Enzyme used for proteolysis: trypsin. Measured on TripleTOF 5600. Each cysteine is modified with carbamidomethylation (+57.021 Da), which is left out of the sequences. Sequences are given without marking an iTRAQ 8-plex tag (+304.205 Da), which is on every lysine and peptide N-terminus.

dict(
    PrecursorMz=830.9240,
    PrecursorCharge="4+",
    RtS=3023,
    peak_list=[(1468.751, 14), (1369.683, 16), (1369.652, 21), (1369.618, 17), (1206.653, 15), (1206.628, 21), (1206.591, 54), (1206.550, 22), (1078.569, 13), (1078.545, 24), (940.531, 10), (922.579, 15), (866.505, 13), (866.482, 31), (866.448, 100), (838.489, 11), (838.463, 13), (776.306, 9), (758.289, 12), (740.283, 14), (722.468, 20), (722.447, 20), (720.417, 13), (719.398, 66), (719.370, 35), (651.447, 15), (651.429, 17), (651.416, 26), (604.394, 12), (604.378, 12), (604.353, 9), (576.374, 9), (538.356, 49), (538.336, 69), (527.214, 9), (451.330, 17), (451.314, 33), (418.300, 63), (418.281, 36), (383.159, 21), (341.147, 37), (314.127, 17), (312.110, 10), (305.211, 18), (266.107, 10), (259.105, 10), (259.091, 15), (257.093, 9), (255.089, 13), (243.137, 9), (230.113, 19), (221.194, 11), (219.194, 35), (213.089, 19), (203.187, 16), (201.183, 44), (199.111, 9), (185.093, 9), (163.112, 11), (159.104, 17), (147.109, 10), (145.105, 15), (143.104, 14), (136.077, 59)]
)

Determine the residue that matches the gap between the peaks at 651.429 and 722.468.
Between the peaks lies a gap of 71.039, matching alanine (A), for which the residue mass is 71.037.

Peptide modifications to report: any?
The answer is no.

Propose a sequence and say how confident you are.
1. LWDFPDQYVIEPTDGSSGSSLAISK (confidence 99%)

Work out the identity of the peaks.
y1 (451.314), y2 (538.356), y3 (651.429), y4 (722.468), y5 2+ (418.281), y6 (922.579), b1 (418.300), b2 (604.378), b3 (719.398), b4 (866.482), b6 (1078.545), b7 (1206.591), b8 (1369.683), b9 (1468.751), a2 (576.374), int PDQ (341.147), imm. Y (136.077), whole tag (305.211)

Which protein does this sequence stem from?
SAC domain-containing protein (Ahy_Scaffold1g107201, A0A444WUZ4), residues 17 to 41.

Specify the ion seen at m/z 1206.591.
Identity of m/z 1206.591: b7 - the first 7 residues (LWDFPDQ), charge 1+.